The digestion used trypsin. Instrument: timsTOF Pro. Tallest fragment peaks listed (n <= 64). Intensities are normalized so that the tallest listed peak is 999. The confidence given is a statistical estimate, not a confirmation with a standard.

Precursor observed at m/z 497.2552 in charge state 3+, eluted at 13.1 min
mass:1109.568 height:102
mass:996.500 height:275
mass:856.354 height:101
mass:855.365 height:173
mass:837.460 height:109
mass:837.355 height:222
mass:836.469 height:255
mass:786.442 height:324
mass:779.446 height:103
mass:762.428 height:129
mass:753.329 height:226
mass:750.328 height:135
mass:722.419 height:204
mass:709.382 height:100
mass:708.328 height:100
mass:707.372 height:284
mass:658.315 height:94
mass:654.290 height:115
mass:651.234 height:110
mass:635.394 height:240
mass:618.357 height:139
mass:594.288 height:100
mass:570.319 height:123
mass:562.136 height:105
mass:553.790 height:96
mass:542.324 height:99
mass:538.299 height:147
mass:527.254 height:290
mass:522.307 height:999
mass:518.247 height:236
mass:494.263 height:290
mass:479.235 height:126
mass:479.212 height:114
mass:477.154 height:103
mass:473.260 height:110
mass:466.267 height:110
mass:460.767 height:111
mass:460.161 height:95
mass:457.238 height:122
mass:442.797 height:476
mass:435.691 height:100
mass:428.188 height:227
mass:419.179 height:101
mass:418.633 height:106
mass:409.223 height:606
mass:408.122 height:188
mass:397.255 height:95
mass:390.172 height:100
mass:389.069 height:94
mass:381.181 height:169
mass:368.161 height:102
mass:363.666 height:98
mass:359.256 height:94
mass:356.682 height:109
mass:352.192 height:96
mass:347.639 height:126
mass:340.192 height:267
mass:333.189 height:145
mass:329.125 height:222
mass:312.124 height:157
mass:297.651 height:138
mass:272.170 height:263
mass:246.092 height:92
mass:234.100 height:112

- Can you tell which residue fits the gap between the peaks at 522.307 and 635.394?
  With a residue mass of 113.084, leucine or isoleucine (L/I) matches the gap of 113.087.

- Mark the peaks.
  272.17: y2 +PR | 409.22: y3 +H | 522.31: y4 +I | 635.39: y5 +L | 722.42: y6 +S | 779.45: y7 +G | 836.47: y8 +G | 996.50: y9 +C[Carbamidomethyl] | 1109.57: y10 +I | 381.18: b4 | 494.26: b5 +I | 654.29: b6 +C[Carbamidomethyl] | 855.37: b9 +GGS | 428.19: b9++ | 658.32: b13++ | 618.36: y5-NH3 | 762.43: y7-NH3 | 750.33: b8-H2O | 837.36: b9-H2O | 419.18: b9-H2O++ | 466.27: a5

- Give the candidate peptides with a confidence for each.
  SVGHIC[Carbamidomethyl]GGSLIHPR
Probability correct: 0.99

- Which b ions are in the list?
  b4, b5, b6, b9 and b13.

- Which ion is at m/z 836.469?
  The peak at m/z 836.469 is y8: the last 8 residues (GGSLIHPR), charge 1+.